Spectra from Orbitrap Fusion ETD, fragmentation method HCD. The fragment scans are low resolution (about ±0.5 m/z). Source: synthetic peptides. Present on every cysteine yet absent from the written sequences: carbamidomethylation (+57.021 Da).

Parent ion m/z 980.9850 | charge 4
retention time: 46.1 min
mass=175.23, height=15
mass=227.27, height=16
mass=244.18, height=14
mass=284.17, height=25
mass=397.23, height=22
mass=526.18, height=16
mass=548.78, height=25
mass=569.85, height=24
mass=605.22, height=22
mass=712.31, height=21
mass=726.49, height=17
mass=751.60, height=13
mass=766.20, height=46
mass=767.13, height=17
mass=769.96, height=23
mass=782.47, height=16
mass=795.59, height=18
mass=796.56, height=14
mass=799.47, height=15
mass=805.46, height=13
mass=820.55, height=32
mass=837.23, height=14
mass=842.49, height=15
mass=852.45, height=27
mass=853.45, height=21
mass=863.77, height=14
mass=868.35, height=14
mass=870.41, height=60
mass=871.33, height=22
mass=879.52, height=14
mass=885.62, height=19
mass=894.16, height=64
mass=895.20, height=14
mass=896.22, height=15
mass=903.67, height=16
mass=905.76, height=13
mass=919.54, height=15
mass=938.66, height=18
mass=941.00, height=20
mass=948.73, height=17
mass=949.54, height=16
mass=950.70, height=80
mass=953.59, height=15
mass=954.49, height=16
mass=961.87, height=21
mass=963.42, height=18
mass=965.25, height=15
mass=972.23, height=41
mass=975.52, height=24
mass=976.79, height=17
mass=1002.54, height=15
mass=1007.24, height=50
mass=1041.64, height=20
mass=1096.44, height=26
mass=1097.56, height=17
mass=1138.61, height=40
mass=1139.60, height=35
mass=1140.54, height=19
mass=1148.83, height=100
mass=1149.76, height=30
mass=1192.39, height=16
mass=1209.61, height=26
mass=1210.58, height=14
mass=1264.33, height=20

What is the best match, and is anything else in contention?
IDCHWSAPELGQGSSPWLLFTSNQAPGGTHKCILR
Confidence in the match: firm, 99%

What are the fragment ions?
175.23  y(1)
1041.64  y(9)
1138.61  y(10)
569.85  y(10)^2
820.55  y(15)^2
894.16  y(16)^2
950.70  y(17)^2
1007.24  y(18)^2
1148.83  y(20)^2
766.20  y(20)^3
1264.33  y(23)^2
526.18  b(4)
712.31  b(5)
799.47  b(6)
870.41  b(7)
1096.44  b(9)
548.78  b(9)^2
852.45  b(7)-18
1002.54  b(18)-18^2
605.22  b(10)^2 or y(11)^2
726.49  b(13)^2 or y(13)^2
769.96  b(14)^2 or y(14)^2
1192.39  y(21)^2 or b(21)^2
1209.61  y(11) or b(10)
976.79  p-18^4
871.33  b(7) 13C
1097.56  b(9) 13C
1139.60  y(10) 13C

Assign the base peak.
The ion y(20)^2 accounts for m/z 1148.83: the last 20 residues (PWLLFTSNQAPGGTHKCILR), charge 2+.